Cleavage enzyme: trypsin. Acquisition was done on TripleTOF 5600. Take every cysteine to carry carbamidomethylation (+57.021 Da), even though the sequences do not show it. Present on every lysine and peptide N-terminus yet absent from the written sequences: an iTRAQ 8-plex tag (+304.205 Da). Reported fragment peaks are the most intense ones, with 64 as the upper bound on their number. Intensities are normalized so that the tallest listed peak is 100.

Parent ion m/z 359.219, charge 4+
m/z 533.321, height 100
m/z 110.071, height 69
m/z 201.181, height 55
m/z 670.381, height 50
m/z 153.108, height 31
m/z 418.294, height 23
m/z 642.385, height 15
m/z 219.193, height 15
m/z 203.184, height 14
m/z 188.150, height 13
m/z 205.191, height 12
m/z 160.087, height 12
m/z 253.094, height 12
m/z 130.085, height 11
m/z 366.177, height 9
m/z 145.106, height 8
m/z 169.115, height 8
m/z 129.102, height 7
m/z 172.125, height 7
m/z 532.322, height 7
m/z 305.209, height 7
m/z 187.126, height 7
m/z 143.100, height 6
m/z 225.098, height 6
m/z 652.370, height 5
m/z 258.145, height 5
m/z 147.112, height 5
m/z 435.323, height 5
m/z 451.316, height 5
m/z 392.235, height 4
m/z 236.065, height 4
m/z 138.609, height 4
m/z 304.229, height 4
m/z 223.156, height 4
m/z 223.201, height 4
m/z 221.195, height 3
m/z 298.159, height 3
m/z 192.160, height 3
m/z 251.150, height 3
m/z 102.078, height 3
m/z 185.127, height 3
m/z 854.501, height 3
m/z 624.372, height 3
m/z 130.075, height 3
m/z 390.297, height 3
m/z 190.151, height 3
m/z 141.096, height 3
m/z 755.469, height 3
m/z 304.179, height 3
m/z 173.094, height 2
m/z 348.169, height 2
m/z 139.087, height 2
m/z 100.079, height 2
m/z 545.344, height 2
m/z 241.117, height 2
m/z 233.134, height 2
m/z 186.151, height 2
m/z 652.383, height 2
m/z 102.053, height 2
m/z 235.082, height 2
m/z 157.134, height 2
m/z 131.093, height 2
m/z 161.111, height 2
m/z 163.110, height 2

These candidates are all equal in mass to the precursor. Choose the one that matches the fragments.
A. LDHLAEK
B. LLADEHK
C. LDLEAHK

A, LDHLAEK.

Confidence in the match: very strong, 99%
Fragment assignments:
102.053,E immonium
110.071,H immonium
157.134,int(LA-CO)
185.127,int(LA)
223.156,int(HL-CO)
225.098,int(DH-CO)
251.150,int(HL)
253.094,int(DH)
305.209,intact tag
366.177,int(DHL)
390.297,a1
392.235,b4++
418.294,b1
451.316,y1
533.321,b2
642.385,a3
652.370,b3-H2O
670.381,b3
854.501,b5